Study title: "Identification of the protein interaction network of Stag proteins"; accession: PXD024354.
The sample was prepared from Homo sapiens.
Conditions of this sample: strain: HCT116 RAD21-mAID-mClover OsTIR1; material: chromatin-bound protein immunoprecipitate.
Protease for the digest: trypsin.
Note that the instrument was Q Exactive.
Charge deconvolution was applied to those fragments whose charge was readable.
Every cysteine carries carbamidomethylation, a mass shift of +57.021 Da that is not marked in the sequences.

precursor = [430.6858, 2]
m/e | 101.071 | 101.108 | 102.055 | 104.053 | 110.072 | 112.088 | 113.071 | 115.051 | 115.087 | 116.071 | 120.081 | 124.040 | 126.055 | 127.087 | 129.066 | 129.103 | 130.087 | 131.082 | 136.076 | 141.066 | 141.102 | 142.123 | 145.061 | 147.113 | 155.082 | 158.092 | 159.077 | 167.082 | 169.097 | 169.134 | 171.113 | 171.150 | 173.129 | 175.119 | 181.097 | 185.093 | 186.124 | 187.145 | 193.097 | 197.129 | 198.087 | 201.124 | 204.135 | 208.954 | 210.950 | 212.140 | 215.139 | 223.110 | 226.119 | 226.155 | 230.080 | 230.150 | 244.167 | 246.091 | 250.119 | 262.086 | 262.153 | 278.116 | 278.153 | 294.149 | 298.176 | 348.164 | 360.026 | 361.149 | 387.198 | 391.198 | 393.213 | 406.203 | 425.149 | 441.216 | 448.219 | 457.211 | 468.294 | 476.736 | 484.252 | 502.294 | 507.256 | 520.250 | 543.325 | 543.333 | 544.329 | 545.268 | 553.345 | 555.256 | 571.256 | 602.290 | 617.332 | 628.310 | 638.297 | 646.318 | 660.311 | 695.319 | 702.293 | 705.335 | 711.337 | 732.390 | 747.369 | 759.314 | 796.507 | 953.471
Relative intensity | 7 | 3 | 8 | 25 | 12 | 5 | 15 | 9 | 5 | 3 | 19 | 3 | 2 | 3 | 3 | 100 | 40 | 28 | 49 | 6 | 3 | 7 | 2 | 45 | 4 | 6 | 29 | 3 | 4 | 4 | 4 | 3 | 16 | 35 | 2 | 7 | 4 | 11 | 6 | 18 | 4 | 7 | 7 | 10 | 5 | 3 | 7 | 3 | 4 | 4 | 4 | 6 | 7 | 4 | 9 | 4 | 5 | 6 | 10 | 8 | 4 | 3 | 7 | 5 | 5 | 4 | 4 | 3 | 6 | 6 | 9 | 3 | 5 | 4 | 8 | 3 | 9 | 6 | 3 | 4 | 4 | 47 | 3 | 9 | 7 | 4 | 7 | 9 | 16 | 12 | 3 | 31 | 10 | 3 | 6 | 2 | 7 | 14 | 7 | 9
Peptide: TGM(+15.99)NYMK, 80% / TGMNYM(+15.99)K, 20%
Species: Homo sapiens
Neutral mass: 859.357 Da
Ions assigned under the best match: y1 (147.11), y2 (278.15), y3 (441.22), y4 (555.26), y5 (702.29), y6 (759.31), b2 (159.08), y1-H2O (129.10), y1-NH3 (130.09), y5-CH4SO (638.30), y6-CH4SO (695.32), b2-H2O (141.07), a2 (131.08), a3 (278.12), int M(+15.99)NY (425.15), imm. K (101.11), imm. M (104.05), imm. Y (136.08)